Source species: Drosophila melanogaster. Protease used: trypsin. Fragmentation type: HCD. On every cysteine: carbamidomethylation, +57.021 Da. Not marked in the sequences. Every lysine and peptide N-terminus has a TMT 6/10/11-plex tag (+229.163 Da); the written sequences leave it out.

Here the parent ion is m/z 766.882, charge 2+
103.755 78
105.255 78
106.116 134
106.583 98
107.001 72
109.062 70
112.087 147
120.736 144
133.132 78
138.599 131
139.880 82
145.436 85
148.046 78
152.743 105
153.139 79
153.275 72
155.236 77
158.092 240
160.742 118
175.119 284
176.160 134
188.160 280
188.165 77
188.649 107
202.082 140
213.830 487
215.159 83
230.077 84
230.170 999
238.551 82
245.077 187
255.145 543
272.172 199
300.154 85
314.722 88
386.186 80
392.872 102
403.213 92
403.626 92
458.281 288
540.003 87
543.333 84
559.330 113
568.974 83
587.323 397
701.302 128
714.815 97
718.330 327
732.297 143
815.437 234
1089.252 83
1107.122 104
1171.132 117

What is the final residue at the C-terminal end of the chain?
R, that is, arginine.

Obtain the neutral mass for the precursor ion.
Using (m/z − 1.00728) × 2, the mass is 1531.749 Da.

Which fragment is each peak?
imm. R-NH3 112.087 | y1-NH3 158.092 | y1 175.119 | tag ion 230.170 | y2-NH3 255.145 | y2 272.172 | y3-NH3 386.186 | y3 403.213 | b2 458.281 | a3 559.330 | b3 587.323 | y6-NH3 701.302 | y6 718.330 | b5 815.437

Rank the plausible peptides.
LDEIDNSNMPR (0.99)

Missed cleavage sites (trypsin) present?
There are none.